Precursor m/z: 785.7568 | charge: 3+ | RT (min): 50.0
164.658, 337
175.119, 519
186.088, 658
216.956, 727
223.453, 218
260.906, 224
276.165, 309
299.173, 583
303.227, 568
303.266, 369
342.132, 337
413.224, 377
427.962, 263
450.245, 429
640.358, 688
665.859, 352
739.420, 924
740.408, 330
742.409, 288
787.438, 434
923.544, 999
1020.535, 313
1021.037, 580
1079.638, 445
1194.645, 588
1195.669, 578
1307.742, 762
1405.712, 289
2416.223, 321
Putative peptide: NALQQENHIIDGVK[Propionyl]VQVHTR, 90%
Mods: propionylation on K14 | Theoretical neutral mass: 2354.2455 Da | Precursor error: +1.3 ppm | Bond coverage: 11 of 19 | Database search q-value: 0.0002 | Order taken from the database: N1-A2, Q4-I9, G12-V13, Q16-V17
Assignments: {"175.119": "y1", "186.088": "b2", "276.165": "y2", "299.173": "b3", "413.224": "y3", "640.358": "y5", "739.420": "y6", "923.544": "y7", "1020.535": "y17-NH3++", "1021.037": "y17-NH3++ isotope", "1079.638": "y9", "1194.645": "y10", "1307.742": "y11"}

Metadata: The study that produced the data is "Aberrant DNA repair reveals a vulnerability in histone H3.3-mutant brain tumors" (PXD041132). Derived from Homo sapiens. Sample conditions: run type: blank. enzyme=trypsin. Fragmentation was carried out by HCD, with Q Exactive HF as the instrument.